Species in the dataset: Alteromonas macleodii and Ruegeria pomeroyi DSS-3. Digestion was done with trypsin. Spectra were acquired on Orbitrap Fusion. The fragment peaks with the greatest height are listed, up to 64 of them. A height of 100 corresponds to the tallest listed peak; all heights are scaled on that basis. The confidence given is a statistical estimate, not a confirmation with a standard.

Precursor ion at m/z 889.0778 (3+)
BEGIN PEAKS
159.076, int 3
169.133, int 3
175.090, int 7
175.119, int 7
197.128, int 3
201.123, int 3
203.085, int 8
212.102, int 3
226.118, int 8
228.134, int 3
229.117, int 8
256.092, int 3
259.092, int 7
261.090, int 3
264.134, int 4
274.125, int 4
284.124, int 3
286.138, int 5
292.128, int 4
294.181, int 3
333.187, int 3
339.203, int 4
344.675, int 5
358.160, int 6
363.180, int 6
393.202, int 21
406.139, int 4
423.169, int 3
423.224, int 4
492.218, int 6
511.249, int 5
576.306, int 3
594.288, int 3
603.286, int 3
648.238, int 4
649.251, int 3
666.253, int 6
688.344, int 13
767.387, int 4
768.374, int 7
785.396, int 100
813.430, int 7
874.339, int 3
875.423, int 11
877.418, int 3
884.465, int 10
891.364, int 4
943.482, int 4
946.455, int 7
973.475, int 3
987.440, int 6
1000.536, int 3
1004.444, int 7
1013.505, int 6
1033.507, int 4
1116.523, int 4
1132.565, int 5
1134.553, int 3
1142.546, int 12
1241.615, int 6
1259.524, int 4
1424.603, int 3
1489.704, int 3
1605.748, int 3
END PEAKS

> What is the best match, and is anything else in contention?
QYMENPQIGDTFVEEVPPVEMGR
ID confidence: firm

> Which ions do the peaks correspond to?
y1 +R (175.119), y3 +MG (363.180), y4 +E (492.218), y6 +PV (688.344), y6++ (344.675), y7 +P (785.396), y7++ (393.202), y8 +V (884.465), y9 +E (1013.505), y10 +E (1142.546), y11 +V (1241.615), b2 +QY (292.128), b3 +M (423.169), b5 +EN (666.253), b7 +PQ (891.364), b8 +I (1004.444), b12 (1424.603), y7-H2O (767.387), y7-NH3 (768.374), b3-NH3 (406.139), b5-H2O (648.238), b7-NH3 (874.339), b11-H2O (1259.524), a2 (264.134), VP-CO internal (169.133), VP internal (197.128), VE-CO internal (201.123), NP internal (212.102), PQ internal (226.118), VE internal (229.117), EE internal (259.092), ME internal (261.090), IGD internal (286.138), VPP internal (294.181), PQI internal (339.203), VEE internal (358.160), EVPP internal (423.224), PQIGD internal (511.249)
Another precursor seems to contribute: MAASAADVINLDLEDSVAPSDKDSAR [z=3] - b2 (203.085), y3 (333.187), y5 (576.306), y8 (875.423), y9 (946.455), y14 (1489.704)